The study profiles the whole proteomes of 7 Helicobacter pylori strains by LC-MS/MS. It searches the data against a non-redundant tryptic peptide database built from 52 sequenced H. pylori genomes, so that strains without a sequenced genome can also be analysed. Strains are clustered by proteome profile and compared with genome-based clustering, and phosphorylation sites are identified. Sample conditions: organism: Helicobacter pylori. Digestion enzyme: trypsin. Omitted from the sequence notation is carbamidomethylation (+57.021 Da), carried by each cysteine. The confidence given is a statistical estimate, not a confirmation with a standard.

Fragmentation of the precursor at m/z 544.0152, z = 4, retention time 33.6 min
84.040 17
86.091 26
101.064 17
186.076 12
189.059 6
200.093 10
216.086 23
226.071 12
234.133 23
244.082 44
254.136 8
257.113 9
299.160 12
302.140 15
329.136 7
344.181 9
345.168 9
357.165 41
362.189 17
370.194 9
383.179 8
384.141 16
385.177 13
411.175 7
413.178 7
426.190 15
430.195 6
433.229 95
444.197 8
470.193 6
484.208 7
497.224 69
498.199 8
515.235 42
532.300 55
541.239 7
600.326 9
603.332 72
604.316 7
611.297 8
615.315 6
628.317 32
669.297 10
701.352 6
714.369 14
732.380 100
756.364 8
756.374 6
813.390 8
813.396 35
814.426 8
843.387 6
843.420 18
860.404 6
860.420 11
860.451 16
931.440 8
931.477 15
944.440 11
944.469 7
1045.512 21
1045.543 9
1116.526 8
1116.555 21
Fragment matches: 433.229 is y4, 532.300 is y5 +V, 603.332 is y6 +A, 732.380 is y7 +E, 860.451 is y8 +Q, 931.477 is y9 +A, 1045.512 is y10 +N, 1116.555 is y11 +A, 615.315 is y12^2 +I, 444.197 is b4, 515.235 is b5 +A, 628.317 is b6 +I, 756.374 is b7 +Q, 813.396 is b8 +G, 944.440 is b9 +M, 345.168 is y3-17, 714.369 is y7-18, 843.420 is y8-17, 426.190 is b4-18, 497.224 is b5-18, 611.297 is b6-17, 600.326 is a6, 385.177 is ANAQ internal
First choice: NEISAIQGMIANAQEAVAQSK
Conf.: 0.90
Alternative assignments: none in contention
Formula: C90H153N27O33S
Calculated monoisotopic mass: 2172.0845 Da
Mass error: -24.3 ppm
Intensity explained: 58%
Order not shown by the fragments: N1-S4, A18-K21